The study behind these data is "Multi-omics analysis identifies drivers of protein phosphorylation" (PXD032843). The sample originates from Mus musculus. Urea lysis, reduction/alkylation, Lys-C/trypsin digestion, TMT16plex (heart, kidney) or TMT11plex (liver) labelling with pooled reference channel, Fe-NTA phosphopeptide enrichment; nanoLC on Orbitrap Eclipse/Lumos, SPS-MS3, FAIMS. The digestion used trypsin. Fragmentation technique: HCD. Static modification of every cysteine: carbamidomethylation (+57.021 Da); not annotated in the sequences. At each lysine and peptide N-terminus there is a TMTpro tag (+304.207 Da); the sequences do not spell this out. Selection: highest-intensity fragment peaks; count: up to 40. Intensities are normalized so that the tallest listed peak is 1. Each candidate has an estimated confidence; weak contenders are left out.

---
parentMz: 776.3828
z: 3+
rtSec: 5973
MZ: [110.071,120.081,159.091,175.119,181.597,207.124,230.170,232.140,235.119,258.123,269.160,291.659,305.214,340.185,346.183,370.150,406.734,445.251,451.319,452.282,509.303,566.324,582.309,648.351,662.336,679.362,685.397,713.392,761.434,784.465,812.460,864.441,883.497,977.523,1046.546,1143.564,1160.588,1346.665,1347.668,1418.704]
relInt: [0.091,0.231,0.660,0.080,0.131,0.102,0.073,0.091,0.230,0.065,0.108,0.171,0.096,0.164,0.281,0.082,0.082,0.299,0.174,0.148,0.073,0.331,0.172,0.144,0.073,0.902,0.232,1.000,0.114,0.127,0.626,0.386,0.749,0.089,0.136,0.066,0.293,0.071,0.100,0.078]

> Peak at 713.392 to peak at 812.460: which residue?
The separation is 99.068, consistent with valine (V) at residue mass 99.068.

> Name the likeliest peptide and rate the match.
FGGFVAWNS(ph)LGQPHVNGR
Certainty: 0.99
Next best: none in contention

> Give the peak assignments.
175.119 y(1) +R, 232.140 y(2) +G, 346.183 y(3) +N, 445.251 y(4) +V, 582.309 y(5) +H, 291.659 y(5)²⁺, 679.362 y(6) +P, 340.185 y(6)²⁺, 864.441 y(8) +GQ, 977.523 y(9) +L, 452.282 b(1) +F, 509.303 b(2) +G, 566.324 b(3) +G, 713.392 b(4) +F, 812.460 b(5) +V, 883.497 b(6) +A, 662.336 y(6)-NH3, 1046.546 y(10)-H3PO4, 1160.588 y(11)-H3PO4, 1346.665 y(12)-H3PO4, 685.397 a(4), 784.465 a(5), 207.124 int PH-CO, 235.119 int PH, 258.123 int AW, 110.071 imm. H, 120.081 imm. F, 159.091 imm. W, 305.214 cleaved tag, 1347.668 y(12)-H3PO4+i

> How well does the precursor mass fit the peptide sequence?
We calculate m/z 776.3850, so the error is -2.9 ppm.

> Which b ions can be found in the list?
b1, b2, b3, b4, b5 and b6.